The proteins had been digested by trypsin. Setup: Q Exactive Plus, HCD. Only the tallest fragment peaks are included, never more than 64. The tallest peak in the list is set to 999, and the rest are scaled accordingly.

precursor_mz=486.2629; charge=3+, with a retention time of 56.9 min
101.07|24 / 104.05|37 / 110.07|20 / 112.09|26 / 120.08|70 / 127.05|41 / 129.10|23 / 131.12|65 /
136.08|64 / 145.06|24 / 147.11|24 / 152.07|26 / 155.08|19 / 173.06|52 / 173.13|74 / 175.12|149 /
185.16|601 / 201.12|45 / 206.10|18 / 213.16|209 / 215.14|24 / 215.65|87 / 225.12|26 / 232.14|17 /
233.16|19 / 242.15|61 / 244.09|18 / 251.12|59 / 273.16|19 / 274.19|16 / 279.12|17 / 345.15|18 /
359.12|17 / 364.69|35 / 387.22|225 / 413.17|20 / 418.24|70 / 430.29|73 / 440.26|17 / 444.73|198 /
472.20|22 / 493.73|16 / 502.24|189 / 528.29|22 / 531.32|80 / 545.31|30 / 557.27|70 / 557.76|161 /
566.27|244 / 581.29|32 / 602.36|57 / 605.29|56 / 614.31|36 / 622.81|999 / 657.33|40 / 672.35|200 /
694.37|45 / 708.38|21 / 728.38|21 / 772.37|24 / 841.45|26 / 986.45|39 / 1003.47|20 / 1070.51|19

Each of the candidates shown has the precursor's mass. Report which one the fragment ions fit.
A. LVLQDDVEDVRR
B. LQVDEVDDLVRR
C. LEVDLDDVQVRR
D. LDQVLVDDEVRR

A
Compare the matched b and y ions: 13 for A, 6 for B, 4 for C and 5 for D.

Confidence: 99%
Ions assigned:
622.81: y10^2
185.16: a2
566.27: y9^2
387.22: y6^2
213.16: b2
672.35: y11^2
444.73: y7^2
502.24: y8^2
557.76: y9-17^2
175.12: y1
215.65: y3^2
430.29: y3
557.27: y9-18^2
242.15: int. LQ
657.33: y5-17
986.45: y8-17
614.31: y10-17^2
545.31: y4
112.09: Imm-R-17
101.07: Imm-Q
472.20: int. LQDD
1003.47: y8
273.16: y4^2
244.09: int. QD
359.12: int. QDD
493.73: y8-17^2